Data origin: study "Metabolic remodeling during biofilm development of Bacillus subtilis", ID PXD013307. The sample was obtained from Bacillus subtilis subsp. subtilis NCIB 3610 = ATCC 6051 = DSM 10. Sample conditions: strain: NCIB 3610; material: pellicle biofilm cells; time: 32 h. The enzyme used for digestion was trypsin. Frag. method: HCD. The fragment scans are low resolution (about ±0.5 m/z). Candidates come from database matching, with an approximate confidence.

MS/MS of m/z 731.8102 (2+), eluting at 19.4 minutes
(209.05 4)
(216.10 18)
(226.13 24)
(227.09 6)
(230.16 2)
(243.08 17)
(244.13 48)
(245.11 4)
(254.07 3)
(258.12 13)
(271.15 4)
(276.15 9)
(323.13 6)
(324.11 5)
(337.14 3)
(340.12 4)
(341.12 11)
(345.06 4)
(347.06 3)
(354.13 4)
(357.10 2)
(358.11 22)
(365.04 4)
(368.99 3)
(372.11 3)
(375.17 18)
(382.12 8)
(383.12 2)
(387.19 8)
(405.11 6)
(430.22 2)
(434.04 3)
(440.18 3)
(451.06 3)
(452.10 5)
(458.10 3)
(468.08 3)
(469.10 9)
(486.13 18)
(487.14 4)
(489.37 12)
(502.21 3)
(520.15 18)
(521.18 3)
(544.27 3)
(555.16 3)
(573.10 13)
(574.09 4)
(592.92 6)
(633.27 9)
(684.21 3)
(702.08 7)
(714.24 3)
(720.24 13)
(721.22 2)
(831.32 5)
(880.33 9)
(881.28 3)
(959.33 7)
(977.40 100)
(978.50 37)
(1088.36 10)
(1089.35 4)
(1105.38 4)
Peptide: NENQPC[Carbamidomethyl]SLDEEK, secure
PTMs: carbamidomethylation on C6; Explained intensity: 72%; Backbone bonds with an ion: 9 of 11; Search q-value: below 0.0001; Protein: Putative lipoprotein YvcA (yvcA, O06965); Protein's organism: Bacillus subtilis; Observed mass: 1461.606 Da; Stretches of unproven order: N1-E2, E11-K12
Ion assignments: 276.15 [y2+] | 405.11 [y3+] | 520.15 [y4+] | 633.27 [y5+] | 720.24 [y6+] | 880.33 [y7+] | 977.40 [y8+] | 489.37 [y8++] | 1105.38 [y9+] | 244.13 [b2+] | 358.11 [b3+] | 486.13 [b4+] | 258.12 [y2-H2O+] | 387.19 [y3-H2O+] | 502.21 [y4-H2O+] | 959.33 [y8-H2O+] | 1088.36 [y9-NH3+] | 226.13 [b2-H2O+] | 340.12 [b3-H2O+] | 341.12 [b3-NH3+] | 468.08 [b4-H2O+] | 469.10 [b4-NH3+] | 216.10 [a2+] | 458.10 [a4+] | 555.16 [a5+] | 487.14 [b4+ M+1] | 521.18 [y4+ M+1] | 721.22 [y6+ M+1] | 881.28 [y7+ M+1] | 978.50 [y8+ M+1] | 1089.35 [y9-NH3+ M+1]